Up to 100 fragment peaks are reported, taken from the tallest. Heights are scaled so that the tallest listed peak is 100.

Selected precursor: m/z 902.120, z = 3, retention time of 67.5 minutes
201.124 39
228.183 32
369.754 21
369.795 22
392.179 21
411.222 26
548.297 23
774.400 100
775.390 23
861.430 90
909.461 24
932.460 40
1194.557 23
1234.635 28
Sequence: DITVIEHTPIDYLDFASPESGLGSK
Reliability: 90%
Also possible: none
Modifications: none | Monoisotopic mass: 2703.3279 Da | Bonds covered: 7 of 24 | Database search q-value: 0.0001 | Protein: 3-polyprenyl-4-hydroxybenzoate decarboxylase (CCNA_00315, A0A0H3C3A6) | Residues: 436-460 | Precursor neutral mass: 2703.338 Da
Assigned peaks:
| m/z | ion |
|---|---|
| 548.297 | y6 |
| 774.400 | y8 |
| 861.430 | y9 |
| 932.460 | y10 |
| 1194.557 | y12 |
| 909.461 | b8 |
| 1234.635 | b11 |
| 411.222 | b4-H2O |
| 201.124 | a2 |
| 392.179 | int IDY |

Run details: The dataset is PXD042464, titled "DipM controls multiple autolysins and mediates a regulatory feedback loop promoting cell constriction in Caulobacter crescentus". The sample is from Caulobacter vibrioides. Recorded for this sample: strain: NA1000 derivative; material: cells; extract: anti-FLAG co-immunoprecipitation after formaldehyde crosslinking. The digestion used trypsin. MS2 spectra: HCD, acquired on Q Exactive Plus.